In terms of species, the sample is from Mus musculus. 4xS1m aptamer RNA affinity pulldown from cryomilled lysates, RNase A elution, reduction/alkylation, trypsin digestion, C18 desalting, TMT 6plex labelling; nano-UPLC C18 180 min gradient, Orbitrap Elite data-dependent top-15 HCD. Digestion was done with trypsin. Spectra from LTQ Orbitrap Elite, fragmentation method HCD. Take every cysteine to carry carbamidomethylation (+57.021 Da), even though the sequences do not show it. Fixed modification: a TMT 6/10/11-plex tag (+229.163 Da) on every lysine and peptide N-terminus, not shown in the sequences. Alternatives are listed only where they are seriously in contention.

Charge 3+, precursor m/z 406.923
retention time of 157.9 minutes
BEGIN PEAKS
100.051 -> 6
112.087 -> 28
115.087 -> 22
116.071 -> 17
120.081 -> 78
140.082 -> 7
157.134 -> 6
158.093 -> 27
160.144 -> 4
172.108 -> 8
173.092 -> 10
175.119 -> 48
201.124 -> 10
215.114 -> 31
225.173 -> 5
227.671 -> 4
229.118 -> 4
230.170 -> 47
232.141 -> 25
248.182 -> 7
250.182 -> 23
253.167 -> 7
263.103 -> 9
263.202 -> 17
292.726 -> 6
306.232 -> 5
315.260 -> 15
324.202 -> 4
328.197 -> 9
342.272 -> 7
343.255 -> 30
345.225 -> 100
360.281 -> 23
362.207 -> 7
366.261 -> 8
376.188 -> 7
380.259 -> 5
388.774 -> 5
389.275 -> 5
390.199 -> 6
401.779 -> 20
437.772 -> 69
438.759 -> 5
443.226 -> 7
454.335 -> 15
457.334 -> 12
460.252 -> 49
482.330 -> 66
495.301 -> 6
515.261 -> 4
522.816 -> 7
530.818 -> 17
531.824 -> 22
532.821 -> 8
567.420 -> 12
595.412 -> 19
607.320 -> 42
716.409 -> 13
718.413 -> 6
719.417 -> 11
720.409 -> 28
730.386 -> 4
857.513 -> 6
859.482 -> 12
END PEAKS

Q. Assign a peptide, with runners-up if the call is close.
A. IRIFDLGR (prob. 0.99)

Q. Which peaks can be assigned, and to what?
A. imm. R-NH3 at 112.087, imm. F at 120.081, y1-NH3 at 158.093, y1 at 175.119, int DL-CO at 201.124, y2-NH3 at 215.114, int DL at 229.118, cleaved tag at 230.170, y2 at 232.141, b2²⁺ at 250.182, int FD at 263.103, a1 at 315.260, y3-NH3 at 328.197, b1 at 343.255, y3 at 345.225, int IFD at 376.188, b4²⁺ at 380.259, b5²⁺ at 437.772, y7²⁺ at 438.759, y4-NH3 at 443.226, y4 at 460.252, b2-NH3 at 482.330, b3-NH3 at 595.412, y5 at 607.320, y6 at 720.409, b5-NH3 at 857.513, y7-NH3 at 859.482

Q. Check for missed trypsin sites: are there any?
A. Yes: after R2 (1 in all).

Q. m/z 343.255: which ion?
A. The identity of the m/z 343.255 peak is b1: the first residue (I), charge 1+.

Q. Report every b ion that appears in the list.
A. b1, b2, b4 and b5.